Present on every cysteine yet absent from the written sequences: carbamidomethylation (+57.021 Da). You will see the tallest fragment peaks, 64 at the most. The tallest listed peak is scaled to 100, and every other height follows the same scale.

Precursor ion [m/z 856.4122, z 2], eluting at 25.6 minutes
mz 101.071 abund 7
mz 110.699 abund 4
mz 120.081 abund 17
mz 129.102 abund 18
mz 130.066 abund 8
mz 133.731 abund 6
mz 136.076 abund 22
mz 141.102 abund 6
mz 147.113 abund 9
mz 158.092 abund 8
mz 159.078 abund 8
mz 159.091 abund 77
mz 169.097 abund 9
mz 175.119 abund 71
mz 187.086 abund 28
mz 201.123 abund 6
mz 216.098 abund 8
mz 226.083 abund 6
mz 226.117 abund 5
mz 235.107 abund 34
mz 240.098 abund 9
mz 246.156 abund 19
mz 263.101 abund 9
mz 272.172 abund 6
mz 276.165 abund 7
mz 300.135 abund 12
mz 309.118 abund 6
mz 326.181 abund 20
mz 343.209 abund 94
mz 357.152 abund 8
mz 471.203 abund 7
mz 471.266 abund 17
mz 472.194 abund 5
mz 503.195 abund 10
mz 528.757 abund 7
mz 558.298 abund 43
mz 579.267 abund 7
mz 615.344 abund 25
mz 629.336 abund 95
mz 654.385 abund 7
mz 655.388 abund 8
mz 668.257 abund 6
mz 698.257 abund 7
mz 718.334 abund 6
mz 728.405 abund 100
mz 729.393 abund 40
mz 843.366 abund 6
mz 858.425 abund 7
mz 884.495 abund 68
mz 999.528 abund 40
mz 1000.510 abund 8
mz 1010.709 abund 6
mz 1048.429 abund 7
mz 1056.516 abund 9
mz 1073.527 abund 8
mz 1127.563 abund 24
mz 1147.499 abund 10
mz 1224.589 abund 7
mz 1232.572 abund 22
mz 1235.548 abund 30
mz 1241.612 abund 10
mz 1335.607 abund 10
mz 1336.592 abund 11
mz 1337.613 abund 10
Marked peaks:
  175.119 y1 +R
  246.156 y2 +A
  343.209 y3 +P
  471.266 y4 +Q
  558.298 y5 +S
  629.336 y6 +A
  728.405 y7 +V
  884.495 y9 +GV
  999.528 y10 +D
  1241.612 y12 +NQ
  300.135 b2 +[+42.0106]-AW
  357.152 b3 +G
  471.203 b4 +N
  158.092 y1-NH3
  326.181 y3-NH3
  1224.589 y12-NH3
  141.102 internal PA-CO
  159.078 internal AS
  169.097 internal PA
  216.098 internal SQ
  226.117 internal QP
  472.194 internal WGNN
  101.071 imm. Q
  159.091 imm. W
Rank 1: [+42.0106]-AWGNNQDGVVASQPAR
Reliability: 99%
Also possible: -
Calculated mass: 1710.8074 Da
Source protein: Synaptosomal-associated protein 25 (SNAP25, P60880)
Organism: Homo sapiens
Neutral mass: 1710.810 Da

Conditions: The material is from Homo sapiens. Sample details: run type: fraction series; material: post-mortem brain tissue; clinical group: dementia; fraction: ERLIC fraction 11. Enzyme used for proteolysis: trypsin. The spectra were recorded with HCD fragmentation.